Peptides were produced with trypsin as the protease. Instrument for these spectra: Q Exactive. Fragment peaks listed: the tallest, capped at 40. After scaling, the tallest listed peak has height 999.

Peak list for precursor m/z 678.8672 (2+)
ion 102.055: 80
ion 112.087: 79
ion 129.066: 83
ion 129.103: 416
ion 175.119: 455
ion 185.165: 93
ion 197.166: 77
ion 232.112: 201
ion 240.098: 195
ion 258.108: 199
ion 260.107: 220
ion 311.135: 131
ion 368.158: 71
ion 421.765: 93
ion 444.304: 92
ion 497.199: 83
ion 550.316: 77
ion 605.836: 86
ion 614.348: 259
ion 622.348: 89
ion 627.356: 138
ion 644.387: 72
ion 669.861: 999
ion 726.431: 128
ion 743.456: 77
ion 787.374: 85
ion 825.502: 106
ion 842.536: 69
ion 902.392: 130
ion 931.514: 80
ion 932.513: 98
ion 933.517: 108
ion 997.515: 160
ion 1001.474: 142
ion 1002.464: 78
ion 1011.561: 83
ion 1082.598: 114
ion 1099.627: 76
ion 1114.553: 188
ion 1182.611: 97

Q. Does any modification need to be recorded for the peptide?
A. Nope.

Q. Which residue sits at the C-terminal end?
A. R = arginine.

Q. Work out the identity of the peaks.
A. 175.119 = y1, 444.304 = y3, 644.387 = y5, 743.456 = y6, 421.765 = y7++, 1099.627 = y10, 550.316 = y10++, 614.348 = y11++, 258.108 = b2, 1182.611 = b11, 627.356 = y5-NH3, 726.431 = y6-NH3, 825.502 = y7-NH3, 1011.561 = y9-NH3, 1082.598 = y10-NH3, 605.836 = y11-NH3++, 240.098 = b2-H2O, 311.135 = b3-H2O, 368.158 = b4-H2O, 497.199 = b5-H2O, 102.055 = a1, 669.861 = precursor-H2O++, 129.066 = AG internal, 112.087 = imm R-NH3

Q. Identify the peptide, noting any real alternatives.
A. EQAGEVVAELRR
Confidence: near certain

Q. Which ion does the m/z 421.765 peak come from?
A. The identity of the m/z 421.765 peak is y7++: the last 7 residues (VVAELRR), charge 2+.

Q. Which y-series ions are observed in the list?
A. y1, y3, y5, y6, y7, y10 and y11.

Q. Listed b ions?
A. b2 and b11.

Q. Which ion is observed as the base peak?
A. The ion precursor-H2O++ gives the peak at m/z 669.861; it corresponds to the whole peptide after loss of water.